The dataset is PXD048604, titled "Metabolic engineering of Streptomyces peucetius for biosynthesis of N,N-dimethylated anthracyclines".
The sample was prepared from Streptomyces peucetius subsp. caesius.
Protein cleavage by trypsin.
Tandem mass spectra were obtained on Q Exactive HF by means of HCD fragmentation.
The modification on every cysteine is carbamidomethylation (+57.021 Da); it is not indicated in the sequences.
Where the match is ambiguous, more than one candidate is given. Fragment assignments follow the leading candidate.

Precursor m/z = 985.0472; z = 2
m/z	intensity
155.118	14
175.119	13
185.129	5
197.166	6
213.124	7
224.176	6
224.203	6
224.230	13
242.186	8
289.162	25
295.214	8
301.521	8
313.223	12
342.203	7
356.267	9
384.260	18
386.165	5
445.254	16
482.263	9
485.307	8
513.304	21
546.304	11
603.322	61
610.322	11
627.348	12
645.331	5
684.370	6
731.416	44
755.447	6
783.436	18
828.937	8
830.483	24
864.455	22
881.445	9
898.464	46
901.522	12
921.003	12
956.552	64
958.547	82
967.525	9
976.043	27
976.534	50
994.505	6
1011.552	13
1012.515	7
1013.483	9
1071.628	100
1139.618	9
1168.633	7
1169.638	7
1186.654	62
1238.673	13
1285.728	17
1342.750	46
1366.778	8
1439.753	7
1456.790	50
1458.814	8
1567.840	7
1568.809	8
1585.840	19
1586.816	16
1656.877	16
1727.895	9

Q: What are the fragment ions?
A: 175.119 is y1 | 185.129 is int(LA) | 224.176 is b2-18 | 242.186 is b2 | 289.162 is y3 | 295.214 is b3-18 | 313.223 is b3 | 356.267 is a4 | 384.260 is b4 | 386.165 is int(AAEN) | 445.254 is y5 | 485.307 is a5 | 513.304 is b5 | 546.304 is y6 | 603.322 is y7 | 610.322 is b6-17 | 627.348 is b6 | 684.370 is b7 | 731.416 is y8 | 755.447 is a8 | 783.436 is b8 | 828.937 is y18(2+) | 830.483 is y9 | 864.455 is y19(2+) | 881.445 is b9-17 | 898.464 is b9 | 901.522 is y10 | 921.003 is y20(2+) | 958.547 is y11 | 976.043 is precursor-18(2+) | 976.534 is precursor-17(2+) | 1011.552 is b10 | 1071.628 is y12 | 1139.618 is b12 | 1168.633 is y13-18 | 1169.638 is y13-17 | 1186.654 is y13 | 1238.673 is b13 | 1285.728 is y14 | 1342.750 is y15 | 1366.778 is b14 | 1439.753 is y16-17 | 1456.790 is y16 | 1567.840 is y17-18 | 1568.809 is y17-17 | 1585.840 is y17 | 1656.877 is y18 | 1727.895 is y19

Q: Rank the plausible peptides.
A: KLAAENGVDLGAVKGTGVGGR
Assignment confidence: 0.99

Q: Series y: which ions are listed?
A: y1, y3, y5, y6, y7, y8, y9, y10, y11, y12, y13, y14, y15, y16, y17, y18, y19 and y20.

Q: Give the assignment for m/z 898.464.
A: m/z 898.464 is due to b9, that is, the first 9 residues (KLAAENGVD), charge 1+.

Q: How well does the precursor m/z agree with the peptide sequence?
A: The m/z calculates to 985.0449, so the error is +2.3 ppm.

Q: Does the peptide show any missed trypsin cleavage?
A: Missed sites: 2, after K1 and K14.